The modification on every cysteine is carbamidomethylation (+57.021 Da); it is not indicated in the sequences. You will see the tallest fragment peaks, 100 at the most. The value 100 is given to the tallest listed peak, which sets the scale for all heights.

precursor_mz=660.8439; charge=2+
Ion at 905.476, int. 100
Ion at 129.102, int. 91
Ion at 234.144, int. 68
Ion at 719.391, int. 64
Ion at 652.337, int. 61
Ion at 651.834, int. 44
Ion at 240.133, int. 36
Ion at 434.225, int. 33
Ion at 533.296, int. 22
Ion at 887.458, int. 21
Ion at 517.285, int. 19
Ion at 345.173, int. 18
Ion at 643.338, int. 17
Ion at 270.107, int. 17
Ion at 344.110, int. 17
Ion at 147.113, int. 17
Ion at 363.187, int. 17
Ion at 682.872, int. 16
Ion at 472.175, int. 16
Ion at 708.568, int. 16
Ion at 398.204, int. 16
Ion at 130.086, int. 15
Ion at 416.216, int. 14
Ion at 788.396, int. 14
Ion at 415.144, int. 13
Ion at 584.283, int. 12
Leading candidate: GTEKWSVVAESK (99%)
Chemical formula: C58H93N15O20
Calculated mass: 1319.6721 Da
Mass error: +0.8 ppm
Share of listed intensity explained: 83%
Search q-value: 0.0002
Order not shown by the fragments: G1-E3
Identified fragments: 905.476 (y8); 129.102 (y1-H2O); 234.144 (y2); 719.391 (y7); 652.337 (prec-NH3²⁺); 651.834 (prec-H2O²⁺); 434.225 (y4); 533.296 (y5); 887.458 (b8); 517.285 (y9²⁺); 345.173 (b6²⁺); 270.107 (b3-H2O); 147.113 (y1); 363.187 (y3); 398.204 (b4-H2O); 130.086 (y1-NH3); 416.216 (b4); 788.396 (b7); 584.283 (b5-H2O)

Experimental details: organism=Mus musculus. The sample: material: tibialis anterior muscle (pooled); extract: diGly (K-ε-GG) ubiquitin remnant peptide enrichment. The digestion used trypsin. Mass spectrometer: Orbitrap Fusion Lumos. Fragmentation method: HCD.